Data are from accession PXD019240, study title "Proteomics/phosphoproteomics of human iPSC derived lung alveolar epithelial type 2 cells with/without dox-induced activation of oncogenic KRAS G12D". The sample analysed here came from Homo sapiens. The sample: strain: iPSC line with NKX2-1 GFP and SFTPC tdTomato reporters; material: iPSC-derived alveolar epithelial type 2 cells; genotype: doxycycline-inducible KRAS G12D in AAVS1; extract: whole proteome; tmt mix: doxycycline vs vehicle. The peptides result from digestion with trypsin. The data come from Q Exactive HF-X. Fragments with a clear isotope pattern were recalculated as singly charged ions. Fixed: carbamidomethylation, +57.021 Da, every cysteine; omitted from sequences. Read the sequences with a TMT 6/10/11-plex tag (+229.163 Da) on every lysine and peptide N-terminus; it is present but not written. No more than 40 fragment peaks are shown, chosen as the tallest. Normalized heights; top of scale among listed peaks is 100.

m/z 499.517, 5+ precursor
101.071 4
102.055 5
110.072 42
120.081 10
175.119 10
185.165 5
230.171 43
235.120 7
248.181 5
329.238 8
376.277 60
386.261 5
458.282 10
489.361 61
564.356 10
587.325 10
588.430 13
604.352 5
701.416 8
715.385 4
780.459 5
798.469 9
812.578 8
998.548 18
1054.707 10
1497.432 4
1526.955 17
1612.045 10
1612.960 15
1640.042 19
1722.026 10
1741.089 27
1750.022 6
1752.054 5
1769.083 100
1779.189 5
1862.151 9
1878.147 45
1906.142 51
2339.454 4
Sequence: VEEQPKKLEHVIK
Confidence: 99%
Molecular formula: C103[13C]16H201N23[15N]4O29 | Cleavages seen: 10 of 12 | Protein's organism: Homo sapiens | Precursor neutral mass: 2492.549 Da | Stretches of unproven order: P5-K7
Annotation: immonium Q at 101.07, immonium E at 102.06, immonium H at 110.07, tag ion at 230.17, b(1) at 329.24, y(1) at 376.28, b(2) at 458.28, y(2) at 489.36, b(3) at 587.33, y(3) at 588.43, b(4) at 715.39, int. PKK at 812.58, int. PKKLE at 1054.71, b(7) at 1526.96, a(8) at 1612.05, b(8) at 1640.04, a(9) at 1741.09, b(9)-NH3 at 1752.05, b(9) at 1769.08, y(9) at 1779.19, a(10) at 1878.15, b(10) at 1906.14